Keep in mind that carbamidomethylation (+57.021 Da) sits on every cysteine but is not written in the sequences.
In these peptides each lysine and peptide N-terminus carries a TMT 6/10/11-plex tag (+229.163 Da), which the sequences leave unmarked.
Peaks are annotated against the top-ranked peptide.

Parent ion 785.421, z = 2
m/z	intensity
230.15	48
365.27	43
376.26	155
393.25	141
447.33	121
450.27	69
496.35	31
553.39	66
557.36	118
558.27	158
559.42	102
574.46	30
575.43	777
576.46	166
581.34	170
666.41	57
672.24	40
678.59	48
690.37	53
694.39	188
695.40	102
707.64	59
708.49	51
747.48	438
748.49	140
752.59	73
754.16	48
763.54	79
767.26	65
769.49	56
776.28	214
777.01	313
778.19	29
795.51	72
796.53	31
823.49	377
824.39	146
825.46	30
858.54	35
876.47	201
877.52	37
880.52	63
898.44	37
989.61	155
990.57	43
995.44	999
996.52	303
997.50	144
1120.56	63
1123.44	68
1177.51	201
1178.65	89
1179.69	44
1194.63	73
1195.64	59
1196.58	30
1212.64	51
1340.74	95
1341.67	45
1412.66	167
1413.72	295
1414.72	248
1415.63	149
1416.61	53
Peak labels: 376.26 -> y1; 447.33 -> y2; 575.43 -> y3; 690.37 -> y4; 747.48 -> y5; 876.47 -> y6; 989.61 -> y7; 1120.56 -> y8; 393.25 -> b1; 450.27 -> b2; 581.34 -> b3; 694.39 -> b4; 823.49 -> b5; 880.52 -> b6; 995.44 -> b7; 1123.44 -> b8; 1194.63 -> b9; 557.36 -> y3-H2O; 558.27 -> y3-NH3; 858.54 -> y6-H2O; 365.27 -> a1; 553.39 -> a3; 666.41 -> a4; 795.51 -> a5; 1177.51 -> b9-NH3 or y9; 776.28 -> precursor-H2O²⁺; 576.46 -> y3 iso1; 695.40 -> b4 iso1; 748.49 -> y5 iso1; 824.39 -> b5 iso1; 877.52 -> y6 iso1; 990.57 -> y7 iso1; 996.52 -> b7 iso1; 1195.64 -> b9 iso1
Shortlist:
1) YGMLEGDQAK, 0.99
Modified residues: only the fixed ones; Monoisotopic mass: 1568.8274 Da; Explained intensity: 70%; Cleavages seen: 9 of 9; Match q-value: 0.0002; Protein match: Large ribosomal subunit protein bL31 (rpmE, Q31L35); Position in protein: 65-74; Taxon: Synechococcus elongatus; Order not fixed by the main ion series: none

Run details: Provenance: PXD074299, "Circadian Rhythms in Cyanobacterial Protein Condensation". Source species: Synechococcus elongatus PCC 7942 = FACHB-805. Sample details: strain: PCC 7942; time: dawn; extract: soluble supernatant fraction. Digestion was done with trypsin. The peptide ions were fragmented by CID; the mass spectrometer was Orbitrap Fusion Lumos. MS2 resolution: low (0.5 m/z tolerance).